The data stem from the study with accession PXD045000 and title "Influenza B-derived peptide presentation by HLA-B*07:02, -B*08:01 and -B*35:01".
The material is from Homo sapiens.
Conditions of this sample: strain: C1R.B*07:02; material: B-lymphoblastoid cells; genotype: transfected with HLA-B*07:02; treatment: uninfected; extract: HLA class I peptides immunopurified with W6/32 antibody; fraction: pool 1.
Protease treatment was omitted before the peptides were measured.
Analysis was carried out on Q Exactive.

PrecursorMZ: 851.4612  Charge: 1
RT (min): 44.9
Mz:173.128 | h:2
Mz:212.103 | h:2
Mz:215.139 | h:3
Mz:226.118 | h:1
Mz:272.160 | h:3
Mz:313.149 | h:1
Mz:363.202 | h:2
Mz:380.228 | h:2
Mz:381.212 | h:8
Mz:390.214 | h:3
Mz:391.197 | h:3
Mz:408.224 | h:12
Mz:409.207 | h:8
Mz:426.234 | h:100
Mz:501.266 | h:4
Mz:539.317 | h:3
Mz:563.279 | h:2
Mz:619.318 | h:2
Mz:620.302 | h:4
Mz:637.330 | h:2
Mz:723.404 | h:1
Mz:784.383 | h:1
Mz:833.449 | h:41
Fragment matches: 215.139 y2 +PV; 272.160 y3 +G; 539.317 y6 +IPG; 723.404 y8 +PS; 226.118 b2 +QP; 313.149 b3 +S; 426.234 b4 +I; 637.330 b7 +PGG; 408.224 b4-H2O; 409.207 b4-NH3; 563.279 b6-NH3; 619.318 b7-H2O; 620.302 b7-NH3; 833.449 p-H2O; 212.103 int(PGG)
Top candidate: QPSIPGGPV (99%)
Elemental formula: C38H62N10O12
Precursor mass error: -1.1 ppm
Explained intensity: 88%
Backbone bonds with an ion: 6 of 8
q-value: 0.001
Species: Bos taurus
Residues whose order the peaks leave open: P5-G6, P8-V9